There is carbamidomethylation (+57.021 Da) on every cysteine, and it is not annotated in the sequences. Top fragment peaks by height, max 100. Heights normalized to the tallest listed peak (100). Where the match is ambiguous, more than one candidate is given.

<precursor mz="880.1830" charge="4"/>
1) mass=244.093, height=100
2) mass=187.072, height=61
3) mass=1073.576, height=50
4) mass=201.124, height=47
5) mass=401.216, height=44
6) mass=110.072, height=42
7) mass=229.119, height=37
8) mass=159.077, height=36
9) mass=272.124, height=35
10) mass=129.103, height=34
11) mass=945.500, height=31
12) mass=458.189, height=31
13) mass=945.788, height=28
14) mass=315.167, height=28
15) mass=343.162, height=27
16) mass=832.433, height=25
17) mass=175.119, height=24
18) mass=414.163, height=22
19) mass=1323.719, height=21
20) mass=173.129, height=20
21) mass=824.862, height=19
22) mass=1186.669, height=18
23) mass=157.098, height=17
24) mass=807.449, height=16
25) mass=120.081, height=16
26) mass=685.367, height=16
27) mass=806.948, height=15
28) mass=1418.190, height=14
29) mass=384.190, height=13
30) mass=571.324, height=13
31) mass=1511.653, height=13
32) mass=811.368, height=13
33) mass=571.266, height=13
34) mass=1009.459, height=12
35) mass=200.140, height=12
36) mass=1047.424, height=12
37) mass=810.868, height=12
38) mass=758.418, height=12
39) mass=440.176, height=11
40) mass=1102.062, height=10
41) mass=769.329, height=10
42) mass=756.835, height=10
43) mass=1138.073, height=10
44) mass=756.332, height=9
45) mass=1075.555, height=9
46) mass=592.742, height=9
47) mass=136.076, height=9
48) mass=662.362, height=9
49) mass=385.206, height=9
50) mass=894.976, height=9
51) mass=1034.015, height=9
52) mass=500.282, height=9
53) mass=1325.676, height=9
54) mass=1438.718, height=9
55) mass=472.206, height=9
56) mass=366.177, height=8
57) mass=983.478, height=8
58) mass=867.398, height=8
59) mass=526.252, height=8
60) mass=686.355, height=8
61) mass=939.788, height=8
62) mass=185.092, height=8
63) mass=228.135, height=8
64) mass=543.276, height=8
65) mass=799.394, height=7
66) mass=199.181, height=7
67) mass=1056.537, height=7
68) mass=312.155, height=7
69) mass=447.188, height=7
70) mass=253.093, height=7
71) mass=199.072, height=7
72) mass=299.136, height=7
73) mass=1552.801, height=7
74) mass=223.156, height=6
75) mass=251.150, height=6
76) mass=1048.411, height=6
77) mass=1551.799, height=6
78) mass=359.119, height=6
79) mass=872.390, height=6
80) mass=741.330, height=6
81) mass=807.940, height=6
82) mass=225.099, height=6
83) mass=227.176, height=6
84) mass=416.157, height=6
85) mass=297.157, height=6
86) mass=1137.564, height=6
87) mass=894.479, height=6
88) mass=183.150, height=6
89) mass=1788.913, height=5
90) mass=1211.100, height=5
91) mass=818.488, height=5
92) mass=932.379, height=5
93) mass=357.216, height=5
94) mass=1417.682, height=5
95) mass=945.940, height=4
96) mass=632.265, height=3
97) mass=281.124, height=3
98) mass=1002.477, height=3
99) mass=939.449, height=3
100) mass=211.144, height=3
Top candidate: DAGVDIIPSNDFAHYDHVLDHIQLFNAVPER
Estimated probability: 99%
Modified residues: none
Elemental formula: C158H233N43O49
Calculated mass: 3516.7062 Da
Share of listed intensity explained: 73%
Protein: 5-methyltetrahydropteroyltriglutamate--homocysteine S-methyltransferase (met-8, Q1K5P6)
Residues: 52-82
Taxon: Neurospora crassa
Annotated peaks:
ion	m/z
b3	244.093
b2	187.072
y9	1073.576
int DI-CO	201.124
y3	401.216
immonium H	110.072
int DI	229.119
a2	159.077
int GVD	272.124
int GV-CO	129.103
y8	945.500
b5	458.189
a4	315.167
b4	343.162
y7	832.433
y1	175.119
int PSND	414.163
y11	1323.719
y10	1186.669
int GV	157.098
immonium F	120.081
y6	685.367
y24++ iso1	1418.190
y3-NH3	384.190
y5	571.324
b6	571.266
b5-H2O	440.176
y18++	1102.062
y19++ iso1	1138.073
immonium Y	136.076
y11++	662.362
int GVDI	385.206
y15++ iso1	894.976
y4	500.282
y12	1438.718
int LDH	366.177
int PS	185.092
int AGV	228.135
a6	543.276
int II-CO	199.181
y9-NH3	1056.537
int DH	253.093
int PSN	299.136
y13 iso1	1552.801
int HI-CO	223.156
int HI	251.150
y13	1551.799
int DH-CO	225.099
int II	227.176
int HYD	416.157
y19++	1137.564
y15++	894.479
int IP-CO	183.150
y20++	1211.100
y24++	1417.682
int PSNDFA	632.265
int PSN-H2O	281.124
int IP	211.144

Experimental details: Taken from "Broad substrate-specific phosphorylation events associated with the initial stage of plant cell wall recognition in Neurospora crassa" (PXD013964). Sample source (organism): Neurospora crassa. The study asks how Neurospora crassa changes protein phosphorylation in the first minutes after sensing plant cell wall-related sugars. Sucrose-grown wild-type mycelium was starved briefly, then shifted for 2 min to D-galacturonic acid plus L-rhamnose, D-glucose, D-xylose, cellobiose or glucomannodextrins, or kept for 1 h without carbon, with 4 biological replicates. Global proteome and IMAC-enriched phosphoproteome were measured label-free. The proteins underwent trypsin digestion. Spectra were acquired on Q Exactive.